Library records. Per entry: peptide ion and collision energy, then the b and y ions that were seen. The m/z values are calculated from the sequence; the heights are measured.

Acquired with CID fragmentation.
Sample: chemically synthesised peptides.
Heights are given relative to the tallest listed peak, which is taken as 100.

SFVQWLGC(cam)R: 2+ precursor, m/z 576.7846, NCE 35
175.1190  2% [y1]
235.1077  30% [b2]
334.1761  26% [b3]
335.1496  16% [y2]
392.1711  100% [y3]
410.2001  7% [y6^2]
459.7343  52% [y7^2]
462.2347  20% [b4]
505.2551  58% [y4]
533.2686  4% [y8^2]
648.3140  29% [b5]
691.3344  80% [y5]
761.3981  55% [b6]
818.4196  10% [b7]
819.3930  68% [y6]
918.4614  34% [y7]
978.4502  8% [b8]

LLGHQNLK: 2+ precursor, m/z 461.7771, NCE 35
147.1128  4% [y1]
227.1754  15% [b2]
260.1969  2% [y2]
284.1969  3% [b3]
320.1823  15% [y5^2]
348.6930  99% [y6^2]
374.2398  7% [y3]
388.7243  1% [b7^2]
405.2350  56% [y7^2]
421.2558  7% [b4]
502.2984  14% [y4]
549.3143  4% [b5]
639.3573  11% [y5]
663.3573  4% [b6]
696.3787  100% [y6]
776.4413  12% [b7]
809.4628  4% [y7]

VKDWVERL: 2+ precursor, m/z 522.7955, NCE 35
228.1707  14% [b2]
288.2030  5% [y2]
343.1976  11% [b3]
409.2138  1% [y6^2]
417.2456  12% [y3]
457.2481  16% [b7^2]
473.2613  45% [y7^2]
516.3140  14% [y4]
529.2769  1% [b4]
628.3453  4% [b5]
702.3933  28% [y5]
757.3879  2% [b6]
817.4203  100% [y6]

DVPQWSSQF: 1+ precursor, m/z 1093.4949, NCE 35
626.2933  9% [b5]
654.2882  6% [y5]
713.3253  6% [b6]
782.3468  5% [y6]
879.3995  100% [y7]
928.4159  20% [b8]

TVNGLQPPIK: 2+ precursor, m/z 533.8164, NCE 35
201.1234  18% [b2]
315.1663  4% [b3]
372.1878  3% [b4]
433.7584  37% [y8^2]
454.3024  48% [y4]
483.2926  2% [y9^2]
485.2718  6% [b5]
582.3610  23% [y5]
613.3304  21% [b6]
695.4450  8% [y6]
752.4665  18% [y7]
866.5094  100% [y8]
920.5200  6% [b9]

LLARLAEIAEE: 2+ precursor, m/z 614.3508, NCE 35
227.1754  2% [b2]
277.1030  16% [y2]
284.2025  1% [b5^2]
298.2125  1% [b3]
348.1401  27% [y3]
384.2423  4% [b7^2]
440.7844  13% [b8^2]
454.3136  6% [b4]
461.2242  28% [y4]
465.7482  3% [y8^2]
476.3029  22% [b9^2]
501.2667  8% [y9^2]
540.8242  61% [b10^2]
557.8088  17% [y10^2]
567.3977  12% [b5]
590.2668  25% [y5]
638.4348  34% [b6]
661.3039  10% [y6]
767.4774  45% [b7]
774.3880  5% [y7]
880.5615  100% [b8]
930.4891  2% [y8]
951.5986  82% [b9]
1001.5262  10% [y9]
1080.6411  30% [b10]
1114.6102  1% [y10]

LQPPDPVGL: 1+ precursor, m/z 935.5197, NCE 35
385.2445  3% [y4]
551.2824  2% [b5]
694.3770  100% [y7]
747.4036  3% [b7]
804.4250  2% [b8]

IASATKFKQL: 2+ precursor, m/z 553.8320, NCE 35
185.1284  12% [b2]
260.1605  11% [y2]
272.1605  7% [b3]
286.6738  2% [b6^2]
343.1976  2% [b4]
382.7369  4% [y6^2]
388.2554  8% [y3]
418.2554  3% [y7^2]
424.2554  2% [b8^2]
444.2453  15% [b5]
461.7715  100% [y8^2]
488.2847  91% [b9^2]
497.2900  68% [y9^2]
535.3239  28% [y4]
572.3402  4% [b6]
663.4188  18% [y5]
719.4086  14% [b7]
764.4665  28% [y6]
835.5036  12% [y7]
847.5036  54% [b8]
922.5356  41% [y8]
975.5622  3% [b9]
993.5728  6% [y9]

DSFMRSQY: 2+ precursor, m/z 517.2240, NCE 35
182.0812  33% [y1]
203.0663  9% [b2]
310.1397  6% [y2]
319.1418  2% [b5^2]
350.1347  19% [b3]
362.6578  3% [b6^2]
397.1718  18% [y3]
416.1945  83% [y6^2]
426.6871  29% [b7^2]
459.7105  7% [y7^2]
481.1751  11% [b4]
553.2729  36% [y4]
637.2762  28% [b5]
684.3134  82% [y5]
724.3083  12% [b6]
831.3818  30% [y6]
852.3669  100% [b7]
918.4138  2% [y7]

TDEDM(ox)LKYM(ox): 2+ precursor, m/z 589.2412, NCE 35
166.0532  3% [y1]
217.0819  26% [b2]
329.1166  89% [y2]
346.1245  15% [b3]
359.1691  3% [y5^2]
416.6826  3% [y6^2]
425.1866  3% [b7^2]
457.2115  100% [y3]
461.1514  20% [b4]
481.2039  28% [y7^2]
506.7182  28% [b8^2]
538.7173  16% [y8^2]
570.2956  67% [y4]
608.1868  15% [b5]
717.3310  43% [y5]
721.2709  43% [b6]
832.3579  59% [y6]
849.3658  38% [b7]
961.4005  46% [y7]
1012.4292  48% [b8]
1076.4275  3% [y8]

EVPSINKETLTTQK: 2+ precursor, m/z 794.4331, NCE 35
376.2191  2% [y3]
477.2667  3% [y4]
588.3351  1% [y10^2]
590.3508  2% [y5]
680.3776  100% [y12^2]
691.3985  3% [y6]
729.9117  10% [y13^2]
820.4411  4% [y7]
948.5360  2% [y8]
1062.5790  6% [y9]
1111.5994  1% [b10]
1175.6631  1% [y10]
1359.7478  4% [y12]